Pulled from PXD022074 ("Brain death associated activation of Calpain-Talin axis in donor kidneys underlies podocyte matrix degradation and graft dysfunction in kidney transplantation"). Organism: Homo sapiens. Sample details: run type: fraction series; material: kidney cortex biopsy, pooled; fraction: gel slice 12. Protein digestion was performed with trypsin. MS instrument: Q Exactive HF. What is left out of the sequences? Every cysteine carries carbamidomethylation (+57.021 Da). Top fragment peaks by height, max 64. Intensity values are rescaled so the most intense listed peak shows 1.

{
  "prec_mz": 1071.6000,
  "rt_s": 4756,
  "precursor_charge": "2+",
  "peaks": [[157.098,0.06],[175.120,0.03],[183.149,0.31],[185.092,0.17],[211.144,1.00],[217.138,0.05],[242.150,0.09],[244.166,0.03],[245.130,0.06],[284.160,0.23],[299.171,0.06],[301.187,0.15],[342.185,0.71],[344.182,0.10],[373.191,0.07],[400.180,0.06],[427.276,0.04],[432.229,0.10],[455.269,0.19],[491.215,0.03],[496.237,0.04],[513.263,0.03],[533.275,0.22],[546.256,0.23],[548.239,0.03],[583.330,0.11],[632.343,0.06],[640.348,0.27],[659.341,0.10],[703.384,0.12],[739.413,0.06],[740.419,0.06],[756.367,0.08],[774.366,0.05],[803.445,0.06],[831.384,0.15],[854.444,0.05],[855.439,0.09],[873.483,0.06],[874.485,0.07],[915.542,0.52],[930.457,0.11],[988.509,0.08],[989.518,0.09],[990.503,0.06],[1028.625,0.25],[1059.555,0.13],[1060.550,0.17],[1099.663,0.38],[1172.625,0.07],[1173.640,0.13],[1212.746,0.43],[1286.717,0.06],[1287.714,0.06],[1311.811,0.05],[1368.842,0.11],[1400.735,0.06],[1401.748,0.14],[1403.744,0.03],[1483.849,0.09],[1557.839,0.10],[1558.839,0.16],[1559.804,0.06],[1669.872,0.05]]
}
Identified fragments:
  175.120 y1 +R
  915.542 y9
  1028.625 y10 +L
  1099.663 y11 +A
  1212.746 y12 +L
  1311.811 y13 +V
  1368.842 y14 +G
  185.092 b2 +(+42.01)-AA
  284.160 b3 +V
  546.256 b5 +FD
  659.341 b6 +L
  774.366 b7 +D
  831.384 b8 +G
  930.457 b9 +V
  157.098 a2
  491.215 internal FDLD
Suggested sequence: (+42.01)-AAVFDLDGVLALPAVFGVLGR, probability 85%; alternatively other, probability 15%
Modified residues: acetylation on the N-terminus
Chemical formula: C101H160N24O27
Mass error: -1.4 ppm
Matched intensity: 33%
Bond coverage: 11 of 20
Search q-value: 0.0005
Protein match: Bifunctional epoxide hydrolase 2 (EPHX2, P34913)
Protein positions: 5-25
Organism: Homo sapiens
Precursor neutral mass: 2141.185 Da
Order not shown by the fragments: A1-A2, F4-D5, P13-G20